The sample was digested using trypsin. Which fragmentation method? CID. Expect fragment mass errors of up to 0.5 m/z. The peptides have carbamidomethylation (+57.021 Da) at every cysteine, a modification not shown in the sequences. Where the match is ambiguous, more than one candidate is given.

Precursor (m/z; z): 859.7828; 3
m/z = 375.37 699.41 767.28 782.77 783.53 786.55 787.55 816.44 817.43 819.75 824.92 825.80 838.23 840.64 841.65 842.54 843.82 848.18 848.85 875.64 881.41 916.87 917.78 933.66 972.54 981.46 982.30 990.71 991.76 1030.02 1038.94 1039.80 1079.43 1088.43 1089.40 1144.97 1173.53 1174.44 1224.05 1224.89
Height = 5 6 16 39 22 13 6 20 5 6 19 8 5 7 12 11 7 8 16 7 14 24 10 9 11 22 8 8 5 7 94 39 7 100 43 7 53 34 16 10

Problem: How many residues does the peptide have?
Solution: Peptide length = 24 residues.

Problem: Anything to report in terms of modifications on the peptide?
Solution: No, none to report.

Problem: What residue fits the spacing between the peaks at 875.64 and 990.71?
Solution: The residue mass of aspartate (D) is 115.03, which matches the gap of 115.07.

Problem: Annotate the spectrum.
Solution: y20++ at 1088.43; y19++ at 1038.94; y22++ at 1173.53; y22+++ at 782.77; y17++ at 916.87; y18++ at 981.46; y23+++ at 816.44; y15++ at 824.92; y23++ at 1224.05; y14++ at 767.28; y16++ at 881.41; y9 at 990.71; y21++ at 1144.97; y8 at 875.64; y6-H2O at 699.41; y9 isotope at 991.76

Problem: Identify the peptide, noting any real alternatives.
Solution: MTGLVDEAIDTKSLLDASEEAIKK (prob. 99%)

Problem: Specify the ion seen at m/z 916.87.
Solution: The signal at m/z 916.87 corresponds to y17++, namely the last 17 residues (AIDTKSLLDASEEAIKK), charge 2+.

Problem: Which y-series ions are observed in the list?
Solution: y8, y9, y14, y15, y16, y17, y18, y19, y20, y21, y22 and y23.